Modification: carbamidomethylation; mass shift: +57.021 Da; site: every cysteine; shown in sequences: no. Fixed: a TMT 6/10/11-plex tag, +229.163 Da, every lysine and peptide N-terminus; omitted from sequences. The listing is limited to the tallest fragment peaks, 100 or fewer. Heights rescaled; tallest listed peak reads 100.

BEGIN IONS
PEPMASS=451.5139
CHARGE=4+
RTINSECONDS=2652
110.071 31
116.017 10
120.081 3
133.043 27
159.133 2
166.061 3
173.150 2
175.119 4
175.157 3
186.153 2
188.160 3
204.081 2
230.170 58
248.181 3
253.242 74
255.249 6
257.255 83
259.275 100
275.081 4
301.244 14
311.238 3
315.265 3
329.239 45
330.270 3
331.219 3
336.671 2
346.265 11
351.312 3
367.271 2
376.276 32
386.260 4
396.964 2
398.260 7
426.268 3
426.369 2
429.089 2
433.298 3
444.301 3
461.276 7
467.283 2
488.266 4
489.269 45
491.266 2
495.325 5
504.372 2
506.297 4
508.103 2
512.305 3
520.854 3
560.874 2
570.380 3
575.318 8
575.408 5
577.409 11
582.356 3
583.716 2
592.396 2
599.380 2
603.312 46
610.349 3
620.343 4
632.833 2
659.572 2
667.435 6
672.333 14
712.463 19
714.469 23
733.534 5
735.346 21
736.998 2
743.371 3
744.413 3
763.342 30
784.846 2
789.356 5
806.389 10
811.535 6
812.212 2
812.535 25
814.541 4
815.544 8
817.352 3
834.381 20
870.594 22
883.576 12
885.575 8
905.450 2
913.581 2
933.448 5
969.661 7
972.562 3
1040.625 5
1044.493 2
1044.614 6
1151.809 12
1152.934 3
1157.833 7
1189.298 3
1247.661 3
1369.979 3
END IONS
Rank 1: VCNCAVHKK
P(correct): 99%
Molecular formula: C69[13C]12H138N19[15N]3O19S2 | Precursor mass error: +0.1 ppm | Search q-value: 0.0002 | Protein match: protein kinase C (MGAL_10B011140, A0A8B6HM84) | Residues: 26-34 | Measured neutral mass: 1802.026 Da
Explained peaks: 376.276 is y1; 733.534 is y2; 367.271 is y2 2+; 870.594 is y3; 969.661 is y4; 520.854 is y5 2+; 329.239 is b1; 489.269 is b2; 603.312 is b3; 763.342 is b4; 834.381 is b5; 933.448 is b6; 817.352 is b5-NH3; 301.244 is a1; 461.276 is a2; 575.318 is a3; 735.346 is a4; 806.389 is a5; 905.450 is a6; 110.071 is Imm-H; 133.043 is Imm-C(cam); 230.170 is intact tag

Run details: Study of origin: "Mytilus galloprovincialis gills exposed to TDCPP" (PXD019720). Source organism: Mytilus galloprovincialis. Conditions of this sample: run type: fraction series; material: gills; mixed conditions: control, solvent control (acetone) and TDCPP 10 µg/L at 7 and 28 days; extract: high pH reversed-phase peptide fraction; fraction: fraction 7. Proteolysis: trypsin. MS used: LTQ Orbitrap Elite.